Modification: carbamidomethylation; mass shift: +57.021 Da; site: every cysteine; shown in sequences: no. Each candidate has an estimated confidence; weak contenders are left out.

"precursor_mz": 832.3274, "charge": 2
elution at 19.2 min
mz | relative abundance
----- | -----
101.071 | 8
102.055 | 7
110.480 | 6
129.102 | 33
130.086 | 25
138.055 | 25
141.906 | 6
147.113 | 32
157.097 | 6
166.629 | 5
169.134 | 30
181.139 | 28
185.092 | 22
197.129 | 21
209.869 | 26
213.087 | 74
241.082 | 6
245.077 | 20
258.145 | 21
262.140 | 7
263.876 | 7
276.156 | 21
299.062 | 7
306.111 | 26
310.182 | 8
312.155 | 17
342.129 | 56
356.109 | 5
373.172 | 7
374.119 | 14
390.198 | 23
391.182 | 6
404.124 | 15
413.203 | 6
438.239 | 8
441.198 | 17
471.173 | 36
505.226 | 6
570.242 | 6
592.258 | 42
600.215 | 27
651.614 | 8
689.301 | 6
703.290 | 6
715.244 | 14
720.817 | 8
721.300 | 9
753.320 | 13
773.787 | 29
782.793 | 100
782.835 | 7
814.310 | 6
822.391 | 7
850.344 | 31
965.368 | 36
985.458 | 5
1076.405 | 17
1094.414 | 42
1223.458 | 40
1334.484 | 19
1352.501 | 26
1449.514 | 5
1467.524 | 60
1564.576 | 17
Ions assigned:
y1 +K	147.11
y2 +E	276.16
y3 +N	390.20
y4 +D	505.23
y5 +S	592.26
y6 +E	721.30
y7 +E	850.34
y8 +N(+0.98)	965.37
y9 +E	1094.41
y10 +E	1223.46
y11 +E	1352.50
y12 +D	1467.52
y13 +P	1564.58
y13(2+)	782.79
b2 +VP	197.13
b3 +D	312.16
b4 +E	441.20
b5 +E	570.24
b7 +EN(+0.98)	814.31
y1-H2O	129.10
y1-NH3	130.09
y2-H2O	258.15
y3-NH3	373.17
y6-H2O	703.29
y9-H2O	1076.41
y11-H2O	1334.48
y12-H2O	1449.51
y13-H2O(2+)	773.79
a2	169.13
a4	413.20
internal-PD-CO	185.09
internal-PD	213.09
internal-DE	245.08
internal-PDE	342.13
internal-DEE-H2O	356.11
internal-DEE	374.12
internal-PDEE	471.17
internal-PDEEE	600.22
internal-PDEEEN(+0.98)	715.24
imm E	102.06
First choice: VPDEEEN(+0.98)EESDNEK (0.99)
Mods: deamidation on N7
Molecular formula: C65H98N16O35
Calculated mass: 1662.6380 Da
Precursor mass error: +1.3 ppm
Backbone bonds with an ion: 13 of 13
Protein match: DNA topoisomerase 2-alpha (TOP2A, P11388)
Neutral mass: 1662.640 Da

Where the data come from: Source organism: Homo sapiens. Experimental condition: material: T lymphocyte nuclei; extract: TiO2 phosphopeptide enrichment; silac mix: resting vs IL-2 stimulated 5 min. Proteins were cut into peptides with trypsin. Acquired with HCD fragmentation.